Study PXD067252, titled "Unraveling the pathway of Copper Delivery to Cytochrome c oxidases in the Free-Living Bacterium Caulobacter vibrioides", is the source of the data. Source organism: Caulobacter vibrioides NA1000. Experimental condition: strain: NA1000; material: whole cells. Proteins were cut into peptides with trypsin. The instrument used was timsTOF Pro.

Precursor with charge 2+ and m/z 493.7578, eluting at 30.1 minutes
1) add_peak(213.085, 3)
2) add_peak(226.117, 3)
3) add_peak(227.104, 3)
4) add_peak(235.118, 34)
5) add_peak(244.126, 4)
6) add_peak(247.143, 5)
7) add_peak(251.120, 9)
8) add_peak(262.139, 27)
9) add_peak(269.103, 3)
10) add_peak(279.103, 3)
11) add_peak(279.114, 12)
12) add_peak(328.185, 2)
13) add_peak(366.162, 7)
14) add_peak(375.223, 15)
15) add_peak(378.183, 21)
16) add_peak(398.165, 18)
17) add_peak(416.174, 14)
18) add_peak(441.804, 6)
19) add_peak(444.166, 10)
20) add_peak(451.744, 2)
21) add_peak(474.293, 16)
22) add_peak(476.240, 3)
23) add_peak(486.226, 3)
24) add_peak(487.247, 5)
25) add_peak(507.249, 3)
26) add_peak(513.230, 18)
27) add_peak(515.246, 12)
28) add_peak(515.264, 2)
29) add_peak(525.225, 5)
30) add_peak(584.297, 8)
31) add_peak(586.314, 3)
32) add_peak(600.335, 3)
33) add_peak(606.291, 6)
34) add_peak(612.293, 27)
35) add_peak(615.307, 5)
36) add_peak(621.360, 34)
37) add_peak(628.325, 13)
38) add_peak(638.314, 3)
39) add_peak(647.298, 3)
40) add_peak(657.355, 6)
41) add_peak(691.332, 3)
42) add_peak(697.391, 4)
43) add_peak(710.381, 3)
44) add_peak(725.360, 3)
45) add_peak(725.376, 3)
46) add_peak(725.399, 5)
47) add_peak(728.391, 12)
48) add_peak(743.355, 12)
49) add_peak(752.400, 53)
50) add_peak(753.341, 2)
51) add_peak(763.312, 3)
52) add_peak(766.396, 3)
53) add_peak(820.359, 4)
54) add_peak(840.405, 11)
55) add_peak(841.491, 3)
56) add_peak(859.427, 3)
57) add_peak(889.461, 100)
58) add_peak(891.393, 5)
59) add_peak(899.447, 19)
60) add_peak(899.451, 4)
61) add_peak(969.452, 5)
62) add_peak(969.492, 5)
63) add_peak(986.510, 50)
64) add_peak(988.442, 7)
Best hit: PHMFVIDK
Probability: 99%
Alternative assignments: n/a
Modified residues: none; Calculated mass: 985.5055 Da; Error: -4.5 ppm; Bond coverage: 7 of 7; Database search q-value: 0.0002; Source protein: Thiol-disulfide isomerase and thioredoxin (CCNA_00220, A0A0H3C425); Protein positions: 136-143; Protein's organism: Caulobacter vibrioides; Specificity: one end was not made by the enzyme
Fragment annotation:
b2: 235.12
y2-H2O: 244.13
internal-FV: 247.14
internal-MF-CO: 251.12
y2: 262.14
internal-MF: 279.11
internal-VID: 328.19
b3: 366.16
y3: 375.22
internal-MFV: 378.18
internal-HMF: 416.17
y4: 474.29
b4: 513.23
internal-HMFV: 515.25
a5: 584.30
b5: 612.29
y5: 621.36
b6: 725.38
y6: 752.40
b7: 840.41
y7: 889.46
prec: 986.51